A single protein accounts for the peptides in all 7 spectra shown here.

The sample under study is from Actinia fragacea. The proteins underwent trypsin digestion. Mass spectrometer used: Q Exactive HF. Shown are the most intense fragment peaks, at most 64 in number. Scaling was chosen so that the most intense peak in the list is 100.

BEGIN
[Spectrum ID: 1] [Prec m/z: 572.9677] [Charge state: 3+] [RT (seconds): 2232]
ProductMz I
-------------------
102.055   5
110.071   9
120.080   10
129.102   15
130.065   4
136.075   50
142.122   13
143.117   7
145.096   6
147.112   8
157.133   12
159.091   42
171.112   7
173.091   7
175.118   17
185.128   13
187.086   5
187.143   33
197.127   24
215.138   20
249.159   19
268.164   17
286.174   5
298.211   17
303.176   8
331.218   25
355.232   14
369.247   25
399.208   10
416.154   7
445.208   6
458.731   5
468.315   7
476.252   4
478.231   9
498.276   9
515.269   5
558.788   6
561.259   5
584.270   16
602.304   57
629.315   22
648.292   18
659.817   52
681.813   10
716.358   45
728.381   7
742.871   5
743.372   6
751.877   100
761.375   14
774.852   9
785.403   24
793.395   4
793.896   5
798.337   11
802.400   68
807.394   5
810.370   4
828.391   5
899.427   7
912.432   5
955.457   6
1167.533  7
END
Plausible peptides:
1. ITALDSSLAQAEADRR (high, 99%)
Identified fragments: 102.055: immonium E, 145.096: TA-CO internal, 157.133: AL-CO internal, 173.091: TA internal, 175.118: y1, 185.128: AL internal, 187.143: a2, 197.127: b2-H2O, 215.138: b2, 268.164: b3-H2O, 286.174: b3, 331.218: y2, 458.731: y8^2, 515.269: y9^2, 558.788: y10^2, 602.304: y11^2, 659.817: y12^2, 716.358: y13^2, 742.871: y14-H2O^2, 743.372: y14-H2O^2+i, 751.877: y14^2, 793.395: y15-H2O^2, 793.896: y15-H2O^2+i, 802.400: y15^2, 828.391: y7-NH3, 899.427: y8-NH3

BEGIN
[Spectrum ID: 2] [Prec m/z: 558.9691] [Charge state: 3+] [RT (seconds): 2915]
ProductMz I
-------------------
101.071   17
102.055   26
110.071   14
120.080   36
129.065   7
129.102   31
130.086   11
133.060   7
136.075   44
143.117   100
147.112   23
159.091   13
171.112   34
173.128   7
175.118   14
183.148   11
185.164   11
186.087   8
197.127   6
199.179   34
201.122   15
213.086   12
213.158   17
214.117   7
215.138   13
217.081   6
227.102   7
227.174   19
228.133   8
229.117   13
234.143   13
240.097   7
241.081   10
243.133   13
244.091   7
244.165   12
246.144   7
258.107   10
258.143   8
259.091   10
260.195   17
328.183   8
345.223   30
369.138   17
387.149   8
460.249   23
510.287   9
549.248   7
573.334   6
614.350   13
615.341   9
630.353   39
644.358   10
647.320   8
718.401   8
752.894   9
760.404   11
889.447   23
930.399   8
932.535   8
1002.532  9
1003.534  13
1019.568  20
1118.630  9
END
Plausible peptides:
1. GLEEQVSTLKDQLSK (high, 99%)
Identified fragments: 101.071: immonium Q, 102.055: immonium E, 129.102: y1-H2O, 130.086: y1-NH3, 143.117: a2, 147.112: y1, 171.112: b2, 234.143: y2, 369.138: EEQ-H2O internal, 387.149: EEQ internal, 510.287: y9^2, 615.341: y11-NH3^2, 718.401: y6, 752.894: y13^2, 932.535: y8, 1002.532: y9-NH3, 1019.568: y9, 1118.630: y10

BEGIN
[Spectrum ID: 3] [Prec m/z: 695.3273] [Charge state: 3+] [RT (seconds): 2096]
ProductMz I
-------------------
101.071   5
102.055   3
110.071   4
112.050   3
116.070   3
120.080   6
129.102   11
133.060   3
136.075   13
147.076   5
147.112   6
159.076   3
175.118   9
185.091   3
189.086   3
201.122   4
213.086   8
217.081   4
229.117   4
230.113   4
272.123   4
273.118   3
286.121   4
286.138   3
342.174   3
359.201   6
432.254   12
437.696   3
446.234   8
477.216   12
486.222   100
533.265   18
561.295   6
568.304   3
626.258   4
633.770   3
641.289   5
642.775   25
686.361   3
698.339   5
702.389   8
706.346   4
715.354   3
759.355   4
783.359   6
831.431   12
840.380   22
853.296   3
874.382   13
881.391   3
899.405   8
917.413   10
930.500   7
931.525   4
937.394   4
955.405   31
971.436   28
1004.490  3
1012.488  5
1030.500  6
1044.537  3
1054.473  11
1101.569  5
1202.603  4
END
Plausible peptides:
1. ESQKLEDSIVDGSYSSPSR (high, 99%)
Identified fragments: 101.071: immonium Q, 102.055: a1, 136.075: immonium Y, 175.118: y1, 189.086: a2, 217.081: b2, 272.123: VDG internal, 342.174: y3-NH3, 359.201: y3, 446.234: y4, 533.265: y5, 568.304: b5-H2O, 715.354: b6, 783.359: y7, 840.380: y8, 899.405: b8-H2O, 917.413: b8, 937.394: y9-H2O, 955.405: y9, 1012.488: b9-H2O, 1030.500: b9, 1054.473: y10

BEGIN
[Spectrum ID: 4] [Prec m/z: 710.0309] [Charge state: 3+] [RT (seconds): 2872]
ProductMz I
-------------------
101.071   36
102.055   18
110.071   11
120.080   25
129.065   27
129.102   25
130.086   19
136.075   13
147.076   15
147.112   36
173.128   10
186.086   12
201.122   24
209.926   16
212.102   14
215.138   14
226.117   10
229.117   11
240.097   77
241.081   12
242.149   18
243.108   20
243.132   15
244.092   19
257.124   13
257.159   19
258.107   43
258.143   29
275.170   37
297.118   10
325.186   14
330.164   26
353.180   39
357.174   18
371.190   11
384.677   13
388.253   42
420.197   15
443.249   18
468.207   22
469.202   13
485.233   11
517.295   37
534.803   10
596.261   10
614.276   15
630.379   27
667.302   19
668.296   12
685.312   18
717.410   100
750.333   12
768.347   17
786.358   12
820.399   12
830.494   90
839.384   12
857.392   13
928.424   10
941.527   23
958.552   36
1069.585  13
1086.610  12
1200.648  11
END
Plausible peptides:
1. EQLDQATAANQQLSLEIQK (high, 99%)
Identified fragments: 101.071: immonium Q, 102.055: a1, 129.102: y1-H2O, 130.086: y1-NH3, 147.112: y1, 173.128: LS-CO internal, 186.086: AN internal, 201.122: LS internal, 215.138: LE-CO internal, 229.117: LD internal, 240.097: b2-H2O, 241.081: b2-NH3, 242.149: QL internal, 243.108: NQ internal, 243.132: LE internal, 244.092: DQ internal, 257.124: QQ internal, 257.159: y2-H2O, 258.107: b2, 258.143: y2-NH3, 275.170: y2, 330.164: SLE internal, 353.180: b3-H2O, 357.174: QLD internal, 371.190: b3, 388.253: y3, 443.249: LSLE internal, 468.207: b4-H2O, 485.233: QLDQ internal, 517.295: y4, 534.803: y9-H2O^2, 596.261: b5-H2O, 614.276: b5, 630.379: y5, 667.302: b6-H2O, 685.312: b6, 717.410: y6, 768.347: b7-H2O, 786.358: b7, 830.494: y7, 839.384: b8-H2O, 857.392: b8, 928.424: b9, 941.527: y8-NH3, 958.552: y8, 1069.585: y9-NH3, 1086.610: y9, 1200.648: y10

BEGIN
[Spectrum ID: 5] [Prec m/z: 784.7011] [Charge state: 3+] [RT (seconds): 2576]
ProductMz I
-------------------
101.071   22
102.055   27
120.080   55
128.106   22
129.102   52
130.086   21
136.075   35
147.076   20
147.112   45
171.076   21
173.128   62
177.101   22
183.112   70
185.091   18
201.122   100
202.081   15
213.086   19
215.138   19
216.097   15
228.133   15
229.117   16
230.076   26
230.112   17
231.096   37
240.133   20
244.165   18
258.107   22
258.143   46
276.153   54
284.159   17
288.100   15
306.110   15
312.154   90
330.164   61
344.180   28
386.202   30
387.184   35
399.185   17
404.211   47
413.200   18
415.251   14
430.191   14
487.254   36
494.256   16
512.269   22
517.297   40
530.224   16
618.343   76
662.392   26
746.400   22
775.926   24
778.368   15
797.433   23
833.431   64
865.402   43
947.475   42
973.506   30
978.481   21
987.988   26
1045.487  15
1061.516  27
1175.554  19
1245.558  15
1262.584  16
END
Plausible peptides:
1. VTELSMSLNDSNNNSQTLQEK (high, 99%)
Identified fragments: 101.071: immonium Q, 102.055: immonium E, 129.102: y1-H2O, 130.086: y1-NH3, 147.112: y1, 173.128: a2, 183.112: b2-H2O, 201.122: b2, 202.081: SN internal, 213.086: TE-H2O internal, 215.138: TL internal, 216.097: SQ internal, 228.133: LN internal, 230.076: ND internal, 230.112: QT internal, 231.096: TE internal, 258.107: QE internal, 258.143: y2-H2O, 276.153: y2, 288.100: SMS-H2O internal, 306.110: SMS internal, 312.154: b3-H2O, 330.164: b3, 344.180: TEL internal, 386.202: y3-H2O, 387.184: y3-NH3, 404.211: y3, 430.191: SLND internal, 512.269: b5-H2O, 517.297: y4, 618.343: y5, 746.400: y6, 833.431: y7, 947.475: y8, 1061.516: y9, 1175.554: y10, 1245.558: y11-NH3, 1262.584: y11

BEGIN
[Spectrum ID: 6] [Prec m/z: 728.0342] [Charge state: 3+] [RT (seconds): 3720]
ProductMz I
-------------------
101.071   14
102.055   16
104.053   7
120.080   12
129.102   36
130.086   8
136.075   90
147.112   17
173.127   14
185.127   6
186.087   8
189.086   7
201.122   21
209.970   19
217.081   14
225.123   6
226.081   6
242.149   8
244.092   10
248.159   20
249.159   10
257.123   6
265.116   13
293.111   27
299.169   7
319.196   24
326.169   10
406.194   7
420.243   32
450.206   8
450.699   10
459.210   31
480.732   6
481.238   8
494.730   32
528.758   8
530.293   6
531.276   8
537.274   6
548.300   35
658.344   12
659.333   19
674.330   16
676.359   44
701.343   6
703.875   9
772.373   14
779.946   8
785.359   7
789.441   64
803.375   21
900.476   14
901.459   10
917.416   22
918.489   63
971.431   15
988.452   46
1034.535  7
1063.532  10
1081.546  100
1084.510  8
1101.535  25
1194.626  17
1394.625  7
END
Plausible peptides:
1. SEKESLENALYELQQTATK (high, 99%)
Identified fragments: 101.071: immonium Q, 102.055: immonium E, 129.102: y1-H2O, 130.086: y1-NH3, 136.075: immonium Y, 147.112: y1, 173.127: SL-CO internal, 185.127: AL internal, 186.087: NA internal, 189.086: a2, 201.122: SL internal, 217.081: b2, 226.081: EN-H2O internal, 242.149: LQ internal, 244.092: EN internal, 248.159: y2, 257.123: QQ internal, 265.116: YE-CO internal, 293.111: YE internal, 299.169: NAL internal, 319.196: y3, 406.194: LYE internal, 420.243: y4, 450.206: b8-H2O^2, 450.699: b8-NH3^2, 459.210: b8^2, 494.730: b9^2, 530.293: y5-H2O, 531.276: y5-NH3, 548.300: y5, 658.344: y6-H2O, 659.333: y6-NH3, 674.330: b6, 676.359: y6, 785.359: b7-H2O, 789.441: y7, 803.375: b7, 900.476: y8-H2O, 901.459: y8-NH3, 917.416: b8, 918.489: y8, 971.431: b9-NH3, 988.452: b9, 1063.532: y9-H2O, 1081.546: y9, 1084.510: b10-NH3, 1101.535: b10, 1194.626: y10

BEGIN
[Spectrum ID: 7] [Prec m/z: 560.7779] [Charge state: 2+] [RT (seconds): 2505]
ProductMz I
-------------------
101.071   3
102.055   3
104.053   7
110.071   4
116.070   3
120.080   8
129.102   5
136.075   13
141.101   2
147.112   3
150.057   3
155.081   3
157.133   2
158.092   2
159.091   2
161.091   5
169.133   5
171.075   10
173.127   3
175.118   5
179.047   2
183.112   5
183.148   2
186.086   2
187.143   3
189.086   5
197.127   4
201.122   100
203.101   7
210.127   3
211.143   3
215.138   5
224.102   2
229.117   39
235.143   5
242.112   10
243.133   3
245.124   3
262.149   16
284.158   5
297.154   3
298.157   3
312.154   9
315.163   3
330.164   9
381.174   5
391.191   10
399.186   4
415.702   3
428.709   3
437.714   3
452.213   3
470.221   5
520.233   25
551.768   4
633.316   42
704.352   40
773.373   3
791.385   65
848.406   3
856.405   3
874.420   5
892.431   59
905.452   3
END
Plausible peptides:
1. DLTSALEESR (high, 99%)
Identified fragments: 102.055: immonium E, 158.092: y1-NH3, 161.091: TS-CO internal, 171.075: TS-H2O internal, 175.118: y1, 187.143: LT-CO internal, 189.086: TS internal, 197.127: LT-H2O internal, 201.122: a2, 215.138: LT internal, 229.117: b2, 243.133: LE internal, 245.124: y2-NH3, 262.149: y2, 312.154: b3-H2O, 330.164: b3, 391.191: y3, 399.186: b4-H2O, 437.714: y8-H2O^2, 470.221: b5-H2O, 520.233: y4, 551.768: parent-H2O^2, 633.316: y5, 704.352: y6, 773.373: y7-H2O, 791.385: y7, 874.420: y8-H2O, 892.431: y8

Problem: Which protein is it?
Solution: Rootletin-like isoform X1 (LOC116290534, A0A6P8HCS5, Actinia tenebrosa).